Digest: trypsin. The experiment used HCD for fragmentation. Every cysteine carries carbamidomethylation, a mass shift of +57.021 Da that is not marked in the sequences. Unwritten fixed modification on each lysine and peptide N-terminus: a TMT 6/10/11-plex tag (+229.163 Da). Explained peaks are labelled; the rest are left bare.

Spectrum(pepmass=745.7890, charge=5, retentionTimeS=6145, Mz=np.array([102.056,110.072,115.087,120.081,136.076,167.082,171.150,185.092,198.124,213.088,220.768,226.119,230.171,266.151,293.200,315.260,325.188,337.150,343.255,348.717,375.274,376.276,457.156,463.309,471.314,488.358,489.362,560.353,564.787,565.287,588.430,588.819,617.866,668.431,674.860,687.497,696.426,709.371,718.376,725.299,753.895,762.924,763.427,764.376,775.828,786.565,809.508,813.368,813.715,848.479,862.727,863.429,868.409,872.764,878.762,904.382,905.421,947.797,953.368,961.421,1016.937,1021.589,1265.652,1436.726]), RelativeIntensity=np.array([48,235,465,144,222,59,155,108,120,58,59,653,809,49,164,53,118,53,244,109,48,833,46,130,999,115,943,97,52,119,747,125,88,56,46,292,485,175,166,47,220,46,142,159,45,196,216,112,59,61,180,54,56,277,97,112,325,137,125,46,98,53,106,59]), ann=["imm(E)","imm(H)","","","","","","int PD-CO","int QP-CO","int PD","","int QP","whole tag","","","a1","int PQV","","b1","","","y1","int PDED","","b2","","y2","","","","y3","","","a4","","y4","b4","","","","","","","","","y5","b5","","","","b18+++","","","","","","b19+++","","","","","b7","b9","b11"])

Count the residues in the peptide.
26 amino acid residues.

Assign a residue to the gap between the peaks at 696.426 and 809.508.
The gap is 113.082, which matches leucine or isoleucine (L/I), residue mass 113.084.

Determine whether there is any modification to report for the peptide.
Yes, specifically phosphorylation on S13.

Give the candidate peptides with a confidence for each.
1) IQPQLPDEDGNHS(ph)DKEDEQPQVVVLK 0.99